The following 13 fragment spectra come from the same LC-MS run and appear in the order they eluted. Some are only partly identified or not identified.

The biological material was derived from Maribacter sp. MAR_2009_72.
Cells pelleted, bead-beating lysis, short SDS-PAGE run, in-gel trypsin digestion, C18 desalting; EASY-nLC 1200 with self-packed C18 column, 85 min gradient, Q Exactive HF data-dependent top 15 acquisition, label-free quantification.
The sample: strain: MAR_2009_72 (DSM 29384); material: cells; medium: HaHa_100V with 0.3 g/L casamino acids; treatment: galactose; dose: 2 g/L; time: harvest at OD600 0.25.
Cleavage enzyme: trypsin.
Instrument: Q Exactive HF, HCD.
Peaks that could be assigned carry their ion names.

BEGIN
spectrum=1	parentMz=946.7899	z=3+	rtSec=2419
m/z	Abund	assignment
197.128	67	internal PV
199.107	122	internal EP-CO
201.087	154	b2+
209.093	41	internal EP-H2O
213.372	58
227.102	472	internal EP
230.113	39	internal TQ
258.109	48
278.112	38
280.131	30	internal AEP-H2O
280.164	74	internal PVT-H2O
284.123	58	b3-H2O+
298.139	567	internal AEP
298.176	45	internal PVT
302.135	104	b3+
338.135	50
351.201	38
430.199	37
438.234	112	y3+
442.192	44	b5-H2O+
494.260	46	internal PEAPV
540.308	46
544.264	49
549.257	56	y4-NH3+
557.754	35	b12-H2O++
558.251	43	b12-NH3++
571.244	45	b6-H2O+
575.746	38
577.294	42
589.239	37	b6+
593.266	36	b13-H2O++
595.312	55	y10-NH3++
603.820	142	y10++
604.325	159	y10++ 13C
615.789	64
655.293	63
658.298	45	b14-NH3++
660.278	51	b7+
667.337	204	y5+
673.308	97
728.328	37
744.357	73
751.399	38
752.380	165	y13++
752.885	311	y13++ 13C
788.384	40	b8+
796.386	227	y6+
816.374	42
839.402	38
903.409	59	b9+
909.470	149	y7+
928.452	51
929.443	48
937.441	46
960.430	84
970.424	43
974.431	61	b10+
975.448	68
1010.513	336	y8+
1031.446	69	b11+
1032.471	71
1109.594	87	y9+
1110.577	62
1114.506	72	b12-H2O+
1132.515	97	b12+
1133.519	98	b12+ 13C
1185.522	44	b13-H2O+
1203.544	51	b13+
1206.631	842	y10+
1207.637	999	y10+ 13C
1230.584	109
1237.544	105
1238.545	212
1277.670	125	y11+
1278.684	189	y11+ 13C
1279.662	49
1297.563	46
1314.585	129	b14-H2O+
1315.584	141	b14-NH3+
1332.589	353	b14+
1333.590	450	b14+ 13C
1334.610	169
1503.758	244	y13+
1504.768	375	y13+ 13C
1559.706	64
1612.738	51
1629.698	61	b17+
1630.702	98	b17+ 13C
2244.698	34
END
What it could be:
* AETASEAKDAGTAEPEAPVTIETQYQK at M+3 (near certain, 99%)
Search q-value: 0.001

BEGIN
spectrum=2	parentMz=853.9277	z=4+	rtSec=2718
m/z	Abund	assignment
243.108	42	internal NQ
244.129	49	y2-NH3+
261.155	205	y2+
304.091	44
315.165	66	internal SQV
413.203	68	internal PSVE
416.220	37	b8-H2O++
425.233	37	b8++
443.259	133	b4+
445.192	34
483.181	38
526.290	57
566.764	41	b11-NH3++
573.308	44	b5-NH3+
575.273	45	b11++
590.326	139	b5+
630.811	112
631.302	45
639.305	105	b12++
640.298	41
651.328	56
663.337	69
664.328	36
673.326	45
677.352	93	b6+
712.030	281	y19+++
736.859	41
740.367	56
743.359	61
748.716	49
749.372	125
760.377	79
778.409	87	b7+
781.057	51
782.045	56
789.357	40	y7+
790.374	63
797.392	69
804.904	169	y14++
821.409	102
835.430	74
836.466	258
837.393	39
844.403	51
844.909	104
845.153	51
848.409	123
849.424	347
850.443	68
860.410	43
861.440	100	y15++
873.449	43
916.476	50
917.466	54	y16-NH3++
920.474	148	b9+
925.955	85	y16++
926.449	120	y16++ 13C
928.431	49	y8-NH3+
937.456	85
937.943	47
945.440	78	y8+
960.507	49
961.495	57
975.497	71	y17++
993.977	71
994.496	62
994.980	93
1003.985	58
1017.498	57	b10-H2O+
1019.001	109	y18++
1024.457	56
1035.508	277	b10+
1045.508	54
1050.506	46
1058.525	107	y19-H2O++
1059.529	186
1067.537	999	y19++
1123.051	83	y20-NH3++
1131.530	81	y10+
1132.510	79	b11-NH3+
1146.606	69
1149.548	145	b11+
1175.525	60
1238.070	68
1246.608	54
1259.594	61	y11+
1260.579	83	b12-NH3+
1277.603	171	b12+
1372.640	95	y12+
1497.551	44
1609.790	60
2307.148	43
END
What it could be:
* KSQVFSTAADNQPSVEIHVLQGERPMANDNK at M+2 (near certain, 99%)
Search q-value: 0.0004

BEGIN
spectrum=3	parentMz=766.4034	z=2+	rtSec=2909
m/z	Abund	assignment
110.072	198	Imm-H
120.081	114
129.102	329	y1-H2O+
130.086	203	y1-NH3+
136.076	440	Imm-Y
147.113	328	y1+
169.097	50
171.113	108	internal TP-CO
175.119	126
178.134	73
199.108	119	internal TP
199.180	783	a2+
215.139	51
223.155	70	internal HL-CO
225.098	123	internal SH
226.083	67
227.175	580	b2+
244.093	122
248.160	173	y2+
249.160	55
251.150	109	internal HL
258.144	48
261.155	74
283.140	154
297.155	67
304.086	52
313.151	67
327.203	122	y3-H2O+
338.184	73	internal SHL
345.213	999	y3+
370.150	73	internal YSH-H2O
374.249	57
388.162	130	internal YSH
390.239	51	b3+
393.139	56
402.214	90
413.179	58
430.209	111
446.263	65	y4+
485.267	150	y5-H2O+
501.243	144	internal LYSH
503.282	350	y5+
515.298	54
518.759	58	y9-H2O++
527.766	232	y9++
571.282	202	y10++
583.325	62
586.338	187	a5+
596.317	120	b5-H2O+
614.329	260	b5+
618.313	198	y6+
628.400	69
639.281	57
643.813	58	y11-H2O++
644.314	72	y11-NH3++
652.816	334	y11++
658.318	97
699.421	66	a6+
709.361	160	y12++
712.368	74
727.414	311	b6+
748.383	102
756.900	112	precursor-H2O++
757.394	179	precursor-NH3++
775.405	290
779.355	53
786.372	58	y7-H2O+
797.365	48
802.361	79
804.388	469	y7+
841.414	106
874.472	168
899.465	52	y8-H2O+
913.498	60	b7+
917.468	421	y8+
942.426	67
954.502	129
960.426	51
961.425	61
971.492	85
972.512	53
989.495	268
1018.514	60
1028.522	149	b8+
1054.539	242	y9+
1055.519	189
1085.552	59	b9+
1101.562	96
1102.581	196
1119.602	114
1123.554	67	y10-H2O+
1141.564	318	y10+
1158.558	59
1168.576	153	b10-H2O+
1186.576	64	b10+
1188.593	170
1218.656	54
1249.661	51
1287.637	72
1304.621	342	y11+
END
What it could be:
* ILYSHLWDGTPTK at M+1 (near certain, 99%)
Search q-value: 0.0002

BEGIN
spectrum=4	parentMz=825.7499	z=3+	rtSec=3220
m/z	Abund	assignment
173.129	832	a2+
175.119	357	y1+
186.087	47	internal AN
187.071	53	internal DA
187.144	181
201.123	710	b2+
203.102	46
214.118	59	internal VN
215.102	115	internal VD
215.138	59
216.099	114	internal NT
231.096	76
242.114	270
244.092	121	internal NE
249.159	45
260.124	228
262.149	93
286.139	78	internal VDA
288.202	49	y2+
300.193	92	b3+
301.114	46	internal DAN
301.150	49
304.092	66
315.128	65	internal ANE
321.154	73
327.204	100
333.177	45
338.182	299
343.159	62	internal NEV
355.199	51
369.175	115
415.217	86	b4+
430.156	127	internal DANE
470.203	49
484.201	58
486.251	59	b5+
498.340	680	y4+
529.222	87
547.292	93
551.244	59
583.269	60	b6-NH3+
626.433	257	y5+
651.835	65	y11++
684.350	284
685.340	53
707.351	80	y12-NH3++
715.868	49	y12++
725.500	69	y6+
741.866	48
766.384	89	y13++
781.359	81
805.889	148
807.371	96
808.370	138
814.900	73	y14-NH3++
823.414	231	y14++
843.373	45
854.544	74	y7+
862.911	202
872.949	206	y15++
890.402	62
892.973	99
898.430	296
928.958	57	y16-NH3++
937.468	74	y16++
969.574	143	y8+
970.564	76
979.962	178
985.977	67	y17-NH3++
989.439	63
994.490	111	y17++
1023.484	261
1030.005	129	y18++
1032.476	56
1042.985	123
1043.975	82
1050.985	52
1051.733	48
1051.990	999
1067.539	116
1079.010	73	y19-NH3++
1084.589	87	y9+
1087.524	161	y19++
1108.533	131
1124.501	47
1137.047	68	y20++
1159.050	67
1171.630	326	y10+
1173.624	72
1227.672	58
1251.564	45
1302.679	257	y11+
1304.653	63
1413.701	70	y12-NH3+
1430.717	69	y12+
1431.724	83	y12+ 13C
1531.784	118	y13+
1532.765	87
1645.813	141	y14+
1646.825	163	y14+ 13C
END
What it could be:
* SLVDANEVNTQMSDDEVKPIIR at M+2 (near certain, 99%)
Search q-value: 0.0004

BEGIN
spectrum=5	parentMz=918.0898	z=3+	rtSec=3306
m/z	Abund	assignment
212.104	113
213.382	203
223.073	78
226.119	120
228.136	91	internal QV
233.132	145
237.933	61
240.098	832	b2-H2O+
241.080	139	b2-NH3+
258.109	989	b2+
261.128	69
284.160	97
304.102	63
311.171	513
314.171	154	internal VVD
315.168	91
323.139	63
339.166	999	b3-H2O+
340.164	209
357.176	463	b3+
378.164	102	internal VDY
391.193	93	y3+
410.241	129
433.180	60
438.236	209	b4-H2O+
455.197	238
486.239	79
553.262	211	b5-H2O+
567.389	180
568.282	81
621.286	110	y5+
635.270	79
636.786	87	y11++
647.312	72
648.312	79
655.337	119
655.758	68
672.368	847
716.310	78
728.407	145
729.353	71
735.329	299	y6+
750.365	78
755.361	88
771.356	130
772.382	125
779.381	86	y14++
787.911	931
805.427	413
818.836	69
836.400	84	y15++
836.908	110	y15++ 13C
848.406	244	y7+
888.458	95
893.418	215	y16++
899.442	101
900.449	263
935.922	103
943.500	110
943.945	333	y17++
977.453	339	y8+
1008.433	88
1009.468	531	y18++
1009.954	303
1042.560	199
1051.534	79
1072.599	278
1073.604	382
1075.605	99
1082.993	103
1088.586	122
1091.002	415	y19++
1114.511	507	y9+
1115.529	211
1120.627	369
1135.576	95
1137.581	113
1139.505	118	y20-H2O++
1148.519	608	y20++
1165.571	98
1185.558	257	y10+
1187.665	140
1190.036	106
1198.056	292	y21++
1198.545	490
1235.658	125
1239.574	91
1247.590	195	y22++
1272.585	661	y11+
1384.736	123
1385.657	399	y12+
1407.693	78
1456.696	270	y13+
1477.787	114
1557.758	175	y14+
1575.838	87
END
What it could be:
* EQVVDYMTNNTALSAHEINTETDR at M+1 (near certain, 99%)
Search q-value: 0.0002

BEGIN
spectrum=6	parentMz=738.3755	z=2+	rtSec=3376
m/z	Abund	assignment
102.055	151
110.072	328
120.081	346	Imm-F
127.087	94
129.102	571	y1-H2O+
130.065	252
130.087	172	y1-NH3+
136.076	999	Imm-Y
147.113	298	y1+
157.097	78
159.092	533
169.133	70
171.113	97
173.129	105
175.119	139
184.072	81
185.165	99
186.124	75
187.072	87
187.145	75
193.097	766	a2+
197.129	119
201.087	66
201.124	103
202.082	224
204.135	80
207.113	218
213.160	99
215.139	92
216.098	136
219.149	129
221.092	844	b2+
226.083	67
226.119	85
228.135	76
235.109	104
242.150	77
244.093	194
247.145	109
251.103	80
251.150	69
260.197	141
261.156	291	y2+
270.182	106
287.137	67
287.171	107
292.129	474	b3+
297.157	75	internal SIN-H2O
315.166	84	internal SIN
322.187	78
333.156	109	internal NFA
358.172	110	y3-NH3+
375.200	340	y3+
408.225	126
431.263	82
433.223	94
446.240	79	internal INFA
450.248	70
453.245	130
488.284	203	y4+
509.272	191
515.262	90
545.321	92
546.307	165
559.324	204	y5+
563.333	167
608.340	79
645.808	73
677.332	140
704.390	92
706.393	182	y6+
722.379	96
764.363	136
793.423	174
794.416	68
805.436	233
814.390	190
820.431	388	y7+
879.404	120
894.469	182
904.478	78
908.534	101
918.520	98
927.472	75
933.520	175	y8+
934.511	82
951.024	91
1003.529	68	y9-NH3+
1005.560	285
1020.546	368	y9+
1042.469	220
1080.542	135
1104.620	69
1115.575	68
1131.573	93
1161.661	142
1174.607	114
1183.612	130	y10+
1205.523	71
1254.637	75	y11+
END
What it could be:
* GYAYSINFALNNK at M+1 (near certain, 99%)
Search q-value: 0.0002

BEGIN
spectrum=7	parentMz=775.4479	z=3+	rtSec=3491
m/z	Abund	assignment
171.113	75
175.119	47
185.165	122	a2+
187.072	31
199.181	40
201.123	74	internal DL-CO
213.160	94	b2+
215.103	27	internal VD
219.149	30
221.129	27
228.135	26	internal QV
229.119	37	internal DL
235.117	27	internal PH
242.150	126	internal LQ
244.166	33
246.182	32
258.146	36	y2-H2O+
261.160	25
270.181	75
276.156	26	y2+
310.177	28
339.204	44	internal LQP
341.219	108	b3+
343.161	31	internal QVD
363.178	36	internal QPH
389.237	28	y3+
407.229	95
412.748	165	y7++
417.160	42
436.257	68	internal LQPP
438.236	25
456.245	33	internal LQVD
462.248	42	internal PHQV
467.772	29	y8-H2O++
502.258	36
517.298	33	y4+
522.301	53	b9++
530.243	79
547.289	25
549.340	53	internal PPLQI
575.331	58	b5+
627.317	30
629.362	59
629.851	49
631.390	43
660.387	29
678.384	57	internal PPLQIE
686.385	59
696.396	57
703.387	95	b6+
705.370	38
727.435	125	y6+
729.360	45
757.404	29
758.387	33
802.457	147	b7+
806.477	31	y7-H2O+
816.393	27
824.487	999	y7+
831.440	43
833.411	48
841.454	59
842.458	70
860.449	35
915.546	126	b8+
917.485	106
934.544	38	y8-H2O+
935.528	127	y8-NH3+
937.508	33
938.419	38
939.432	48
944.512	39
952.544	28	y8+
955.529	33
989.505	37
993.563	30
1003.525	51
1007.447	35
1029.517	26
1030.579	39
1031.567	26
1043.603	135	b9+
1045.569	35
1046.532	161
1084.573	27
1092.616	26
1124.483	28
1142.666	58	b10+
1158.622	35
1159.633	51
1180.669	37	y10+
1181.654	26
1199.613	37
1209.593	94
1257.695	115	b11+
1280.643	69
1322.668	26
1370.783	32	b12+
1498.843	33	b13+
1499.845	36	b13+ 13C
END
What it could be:
* VLQPHQVLQVDLQPPLQIEK at M+2 (near certain, 99%)
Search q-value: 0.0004

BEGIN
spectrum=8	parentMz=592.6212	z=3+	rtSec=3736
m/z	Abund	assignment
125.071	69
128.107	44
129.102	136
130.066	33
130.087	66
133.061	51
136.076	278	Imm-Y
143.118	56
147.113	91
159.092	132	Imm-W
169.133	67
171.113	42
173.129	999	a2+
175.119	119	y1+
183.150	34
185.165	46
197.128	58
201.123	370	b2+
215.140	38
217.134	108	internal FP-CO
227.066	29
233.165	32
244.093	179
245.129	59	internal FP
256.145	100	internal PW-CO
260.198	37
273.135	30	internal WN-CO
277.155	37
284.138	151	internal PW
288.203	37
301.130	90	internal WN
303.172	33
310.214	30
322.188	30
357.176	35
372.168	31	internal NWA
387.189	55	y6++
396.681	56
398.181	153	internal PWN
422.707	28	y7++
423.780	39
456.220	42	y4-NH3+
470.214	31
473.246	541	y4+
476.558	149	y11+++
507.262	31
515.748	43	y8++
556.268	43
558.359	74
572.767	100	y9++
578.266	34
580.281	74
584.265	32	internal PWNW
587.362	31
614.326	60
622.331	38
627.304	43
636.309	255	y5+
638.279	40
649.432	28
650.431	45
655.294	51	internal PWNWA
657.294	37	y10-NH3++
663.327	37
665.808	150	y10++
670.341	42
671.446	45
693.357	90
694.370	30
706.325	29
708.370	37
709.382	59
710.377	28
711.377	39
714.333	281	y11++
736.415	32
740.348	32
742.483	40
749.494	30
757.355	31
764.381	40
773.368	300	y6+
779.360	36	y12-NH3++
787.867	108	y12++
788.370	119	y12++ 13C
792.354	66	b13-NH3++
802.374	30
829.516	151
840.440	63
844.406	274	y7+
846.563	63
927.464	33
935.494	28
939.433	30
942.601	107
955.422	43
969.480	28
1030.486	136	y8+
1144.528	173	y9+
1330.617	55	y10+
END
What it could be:
* SIFPWNWAHYPSNR at M+1 (near certain, 99%)
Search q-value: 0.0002

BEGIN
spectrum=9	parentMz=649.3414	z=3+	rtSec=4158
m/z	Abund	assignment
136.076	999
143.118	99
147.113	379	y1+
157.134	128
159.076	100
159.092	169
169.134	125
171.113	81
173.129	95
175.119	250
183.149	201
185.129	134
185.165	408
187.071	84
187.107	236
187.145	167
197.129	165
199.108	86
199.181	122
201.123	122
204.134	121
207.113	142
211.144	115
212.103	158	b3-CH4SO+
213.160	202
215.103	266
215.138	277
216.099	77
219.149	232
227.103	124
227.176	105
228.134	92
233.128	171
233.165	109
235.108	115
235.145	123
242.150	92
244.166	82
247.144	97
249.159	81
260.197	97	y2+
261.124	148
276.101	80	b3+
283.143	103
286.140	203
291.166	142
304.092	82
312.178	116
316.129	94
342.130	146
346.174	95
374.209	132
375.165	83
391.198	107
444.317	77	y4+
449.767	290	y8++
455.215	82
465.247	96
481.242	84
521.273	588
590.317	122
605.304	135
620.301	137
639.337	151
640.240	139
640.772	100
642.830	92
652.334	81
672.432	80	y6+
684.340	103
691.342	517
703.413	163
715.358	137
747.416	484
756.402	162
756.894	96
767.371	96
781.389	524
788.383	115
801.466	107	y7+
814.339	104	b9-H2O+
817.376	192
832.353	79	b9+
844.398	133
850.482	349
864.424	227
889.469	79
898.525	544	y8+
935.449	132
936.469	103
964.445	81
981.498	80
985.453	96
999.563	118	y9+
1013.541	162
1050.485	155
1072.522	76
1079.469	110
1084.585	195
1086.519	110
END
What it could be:
* AGM(ox)PLSDGSITPEDILAIK at M+2 (very likely, 90%)
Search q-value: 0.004

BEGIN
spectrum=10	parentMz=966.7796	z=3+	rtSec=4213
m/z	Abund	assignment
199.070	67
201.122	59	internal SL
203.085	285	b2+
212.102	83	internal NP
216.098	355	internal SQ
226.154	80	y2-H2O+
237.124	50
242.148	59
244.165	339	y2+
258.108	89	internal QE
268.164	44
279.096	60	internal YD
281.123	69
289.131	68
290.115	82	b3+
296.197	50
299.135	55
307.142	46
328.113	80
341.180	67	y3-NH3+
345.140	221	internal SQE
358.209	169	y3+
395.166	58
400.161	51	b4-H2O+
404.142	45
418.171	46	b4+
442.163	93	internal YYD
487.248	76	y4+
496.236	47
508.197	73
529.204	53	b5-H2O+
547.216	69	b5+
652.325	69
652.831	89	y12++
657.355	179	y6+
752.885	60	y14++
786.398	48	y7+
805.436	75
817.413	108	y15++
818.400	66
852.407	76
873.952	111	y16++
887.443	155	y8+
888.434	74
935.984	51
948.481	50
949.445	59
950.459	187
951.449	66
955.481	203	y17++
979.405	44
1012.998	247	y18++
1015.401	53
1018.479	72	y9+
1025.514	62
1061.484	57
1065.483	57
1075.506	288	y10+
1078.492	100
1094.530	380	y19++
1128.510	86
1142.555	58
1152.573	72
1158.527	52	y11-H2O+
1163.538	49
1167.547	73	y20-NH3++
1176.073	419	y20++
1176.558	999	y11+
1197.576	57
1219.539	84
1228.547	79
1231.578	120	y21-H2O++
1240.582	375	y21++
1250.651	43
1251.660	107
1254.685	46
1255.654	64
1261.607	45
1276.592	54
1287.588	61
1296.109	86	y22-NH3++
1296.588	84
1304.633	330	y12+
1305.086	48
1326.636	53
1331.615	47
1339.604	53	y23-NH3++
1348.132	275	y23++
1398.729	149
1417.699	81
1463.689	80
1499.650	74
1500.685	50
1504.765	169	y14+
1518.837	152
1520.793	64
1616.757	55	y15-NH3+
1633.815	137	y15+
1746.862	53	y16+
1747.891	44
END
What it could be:
* AMSQEYYDYLESLKTGMTEGLENPK at M+1 (near certain, 99%)
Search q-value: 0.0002

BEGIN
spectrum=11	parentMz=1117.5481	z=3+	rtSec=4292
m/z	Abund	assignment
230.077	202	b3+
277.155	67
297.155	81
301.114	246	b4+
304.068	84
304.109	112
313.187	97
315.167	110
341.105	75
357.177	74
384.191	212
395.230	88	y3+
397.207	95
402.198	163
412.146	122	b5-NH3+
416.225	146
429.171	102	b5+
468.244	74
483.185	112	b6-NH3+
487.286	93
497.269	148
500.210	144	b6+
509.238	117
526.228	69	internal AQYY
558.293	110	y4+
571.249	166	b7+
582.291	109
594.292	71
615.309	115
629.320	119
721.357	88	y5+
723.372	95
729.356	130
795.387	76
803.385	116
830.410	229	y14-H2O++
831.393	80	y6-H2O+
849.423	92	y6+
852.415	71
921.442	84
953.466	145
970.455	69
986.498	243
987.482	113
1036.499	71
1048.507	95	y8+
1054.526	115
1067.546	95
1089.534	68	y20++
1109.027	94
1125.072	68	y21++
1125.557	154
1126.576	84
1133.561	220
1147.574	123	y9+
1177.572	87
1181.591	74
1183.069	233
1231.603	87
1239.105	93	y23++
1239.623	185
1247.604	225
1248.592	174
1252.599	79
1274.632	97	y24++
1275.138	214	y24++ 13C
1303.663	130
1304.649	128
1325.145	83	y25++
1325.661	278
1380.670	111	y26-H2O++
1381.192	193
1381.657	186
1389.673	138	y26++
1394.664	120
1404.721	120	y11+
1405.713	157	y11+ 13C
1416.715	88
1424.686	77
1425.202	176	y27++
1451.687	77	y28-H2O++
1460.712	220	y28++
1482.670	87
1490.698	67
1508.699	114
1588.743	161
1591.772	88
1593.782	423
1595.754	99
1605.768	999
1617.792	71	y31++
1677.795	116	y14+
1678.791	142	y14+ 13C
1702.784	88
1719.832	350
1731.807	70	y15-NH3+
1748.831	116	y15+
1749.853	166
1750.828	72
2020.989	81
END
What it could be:
* GGDAQAAQ(deam)TAIDAASGTIASADEKVQAQYYFTK at M+2 (toss-up, 50%)
* GGDAQAAQTAIDAASGTIASADEKVQAQYYFTK at M+3 (long shot, 20%)
* GGDAQAAQTAIDAASGTIASADEKVQ(deam)AQYYFTK at M+2 (long shot, 10%)
* GGDAQAAQTAIDAASGTIASADEKVQAQ(deam)YYFTK at M+2 (long shot, 5%)
Either deamidation, or the instrument picked a heavier isotope.

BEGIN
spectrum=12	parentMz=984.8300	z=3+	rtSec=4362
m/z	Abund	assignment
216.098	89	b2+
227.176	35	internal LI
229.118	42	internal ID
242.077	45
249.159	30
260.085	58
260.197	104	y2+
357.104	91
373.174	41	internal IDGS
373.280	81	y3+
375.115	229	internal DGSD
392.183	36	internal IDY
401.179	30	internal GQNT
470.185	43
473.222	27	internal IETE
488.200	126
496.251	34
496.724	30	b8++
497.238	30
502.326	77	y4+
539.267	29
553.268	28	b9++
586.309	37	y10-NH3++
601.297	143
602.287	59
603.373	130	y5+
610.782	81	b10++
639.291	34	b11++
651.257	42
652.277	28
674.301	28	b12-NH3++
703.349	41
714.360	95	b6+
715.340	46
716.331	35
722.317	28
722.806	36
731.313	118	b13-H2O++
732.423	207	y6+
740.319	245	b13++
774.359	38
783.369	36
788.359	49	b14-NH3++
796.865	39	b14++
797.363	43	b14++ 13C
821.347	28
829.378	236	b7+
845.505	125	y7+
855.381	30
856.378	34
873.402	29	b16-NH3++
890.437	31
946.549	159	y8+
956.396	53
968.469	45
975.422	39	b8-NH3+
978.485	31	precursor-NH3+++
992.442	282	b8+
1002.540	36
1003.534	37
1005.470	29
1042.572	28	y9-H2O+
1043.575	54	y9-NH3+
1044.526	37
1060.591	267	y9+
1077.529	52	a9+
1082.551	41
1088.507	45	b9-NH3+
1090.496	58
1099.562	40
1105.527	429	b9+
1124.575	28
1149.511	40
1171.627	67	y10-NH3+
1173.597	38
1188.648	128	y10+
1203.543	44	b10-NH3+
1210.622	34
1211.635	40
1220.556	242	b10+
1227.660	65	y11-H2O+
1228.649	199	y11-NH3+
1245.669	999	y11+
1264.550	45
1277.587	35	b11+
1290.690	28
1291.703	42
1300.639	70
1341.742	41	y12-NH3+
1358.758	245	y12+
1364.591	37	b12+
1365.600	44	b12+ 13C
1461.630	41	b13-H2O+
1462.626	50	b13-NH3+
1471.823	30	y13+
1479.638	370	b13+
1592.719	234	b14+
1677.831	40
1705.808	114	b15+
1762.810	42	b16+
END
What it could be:
* NTDNRIDYIDGSDLIGQNTIETEILK at M+2 (near certain, 99%)
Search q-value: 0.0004

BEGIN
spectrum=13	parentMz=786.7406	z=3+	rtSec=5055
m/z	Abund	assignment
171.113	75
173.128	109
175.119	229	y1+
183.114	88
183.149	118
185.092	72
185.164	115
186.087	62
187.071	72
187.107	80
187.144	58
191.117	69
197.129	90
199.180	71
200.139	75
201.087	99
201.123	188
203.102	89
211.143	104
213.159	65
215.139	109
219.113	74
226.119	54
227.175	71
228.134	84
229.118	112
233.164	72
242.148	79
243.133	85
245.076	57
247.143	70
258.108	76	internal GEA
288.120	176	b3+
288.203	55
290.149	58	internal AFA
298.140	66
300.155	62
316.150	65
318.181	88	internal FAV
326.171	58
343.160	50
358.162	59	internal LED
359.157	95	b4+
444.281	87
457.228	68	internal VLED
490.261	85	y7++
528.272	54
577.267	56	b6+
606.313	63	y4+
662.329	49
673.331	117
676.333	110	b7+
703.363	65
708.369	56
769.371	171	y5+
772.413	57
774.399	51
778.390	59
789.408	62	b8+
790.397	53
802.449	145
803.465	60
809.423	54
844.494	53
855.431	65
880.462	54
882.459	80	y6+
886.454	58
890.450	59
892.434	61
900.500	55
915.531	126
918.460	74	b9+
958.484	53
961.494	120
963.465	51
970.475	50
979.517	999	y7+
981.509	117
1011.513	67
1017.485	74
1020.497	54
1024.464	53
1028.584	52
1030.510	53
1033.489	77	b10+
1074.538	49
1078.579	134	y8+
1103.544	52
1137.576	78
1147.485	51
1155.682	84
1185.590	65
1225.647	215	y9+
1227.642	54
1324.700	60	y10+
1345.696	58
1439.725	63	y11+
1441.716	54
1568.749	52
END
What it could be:
* TGEAFAVLEDVFVPLYFFHR at M+1 (near certain, 99%)
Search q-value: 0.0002